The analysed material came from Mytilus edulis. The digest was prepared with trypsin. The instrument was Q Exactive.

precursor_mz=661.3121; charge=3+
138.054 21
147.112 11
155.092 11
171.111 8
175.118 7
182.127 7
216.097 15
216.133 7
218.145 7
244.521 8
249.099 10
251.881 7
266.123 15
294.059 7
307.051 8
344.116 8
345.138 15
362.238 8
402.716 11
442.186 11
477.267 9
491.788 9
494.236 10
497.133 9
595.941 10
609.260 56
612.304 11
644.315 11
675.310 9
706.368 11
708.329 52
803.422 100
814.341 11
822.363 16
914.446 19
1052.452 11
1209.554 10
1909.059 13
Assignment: HQVEDVNNDQPTQDSKK (99%)
Mods: none
Monoisotopic mass: 1980.9137 Da
Error: +0.4 ppm
Matched intensity: 60%
Cleavages seen: 10 of 16
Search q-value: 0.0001
Protein: SH2B adapter protein 1,SH2B adapter protein 3 (MEDL_36598, A0A8S3SY93)
Residues: 152-168
Species: Mytilus edulis
Neutral mass: 1980.914 Da
Ion assignments:
138.054 21 unassigned
147.112 11 y1
155.092 11 unassigned
171.111 8 unassigned
175.118 7 unassigned
182.127 7 unassigned
216.097 15 unassigned
216.133 7 int(SK)
218.145 7 unassigned
244.521 8 unassigned
249.099 10 b2-NH3
251.881 7 unassigned
266.123 15 b2
294.059 7 unassigned
307.051 8 unassigned
344.116 8 int(NND)
345.138 15 int(TQD)
362.238 8 y3
402.716 11 unassigned
442.186 11 unassigned
477.267 9 y4
491.788 9 unassigned
494.236 10 b4
497.133 9 unassigned
595.941 10 unassigned
609.260 56 b5
612.304 11 unassigned
644.315 11 unassigned
675.310 9 unassigned
706.368 11 y6
708.329 52 b6
803.422 100 y7
814.341 11 unassigned
822.363 16 b7
914.446 19 y8-NH3
1052.452 11 unassigned
1209.554 10 unassigned
1909.059 13 unassigned